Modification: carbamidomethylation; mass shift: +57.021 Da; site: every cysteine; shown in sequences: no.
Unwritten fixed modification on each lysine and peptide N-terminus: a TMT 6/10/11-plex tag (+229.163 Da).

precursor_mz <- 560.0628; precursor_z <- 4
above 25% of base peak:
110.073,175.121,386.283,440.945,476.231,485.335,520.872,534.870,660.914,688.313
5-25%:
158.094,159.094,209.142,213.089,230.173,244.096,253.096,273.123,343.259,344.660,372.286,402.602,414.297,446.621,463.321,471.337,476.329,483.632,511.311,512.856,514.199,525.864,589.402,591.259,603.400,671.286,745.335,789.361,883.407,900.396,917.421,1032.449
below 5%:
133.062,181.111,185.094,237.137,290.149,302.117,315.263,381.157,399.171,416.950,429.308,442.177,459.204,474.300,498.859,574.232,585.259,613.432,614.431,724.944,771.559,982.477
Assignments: 175.121 = y1; 290.149 = y2; 476.231 = y3; 591.259 = y4; 688.313 = y5; 344.660 = y5²⁺; 789.361 = y6; 917.421 = y7; 1032.449 = y8; 585.259 = y9²⁺; 343.259 = b1; 414.297 = b2; 771.559 = b3; 386.283 = b3²⁺; 485.335 = b5²⁺; 534.870 = b6²⁺; 603.400 = b7²⁺; 402.602 = b7³⁺; 660.914 = b8²⁺; 440.945 = b8³⁺; 724.944 = b9²⁺; 483.632 = b9³⁺; 158.094 = y1-NH3; 273.123 = y2-NH3; 459.204 = y3-NH3; 574.232 = y4-NH3; 671.286 = y5-NH3; 900.396 = y7-NH3; 476.329 = b5-H2O²⁺; 525.864 = b6-H2O²⁺; 315.263 = a1; 185.094 = int PD-CO; 209.142 = int VH-CO; 213.089 = int PD; 237.137 = int VH; 244.096 = int DQ; 253.096 = int HD; 302.117 = int DW; 381.157 = int HDQ; 399.171 = int PDW; 429.308 = int AK; 514.199 = int PDWD; 110.073 = Imm-H; 159.094 = Imm-W; 230.173 = intact tag
Putative peptide: LAKPTVHDQTPDWDR
Estimated confidence: near certain, 99%
Alternatives: none found
Formula: C94[13C]8H159N25[15N]2O29 | Theoretical neutral mass: 2236.2006 Da | Precursor mass error: +9.6 ppm | Bonds covered: 13 of 14 | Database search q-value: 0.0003 | Species: Desulfitobacterium hafniense | Precursor neutral mass: 2236.222 Da

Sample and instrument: Derived from Desulfitobacterium hafniense DCB-2. Sample conditions: strain: DCB-2; material: cells; extract: OFF-Gel peptide fraction; fraction: 05. Digestion: trypsin. Instrument and fragmentation method: Orbitrap Fusion Lumos, HCD.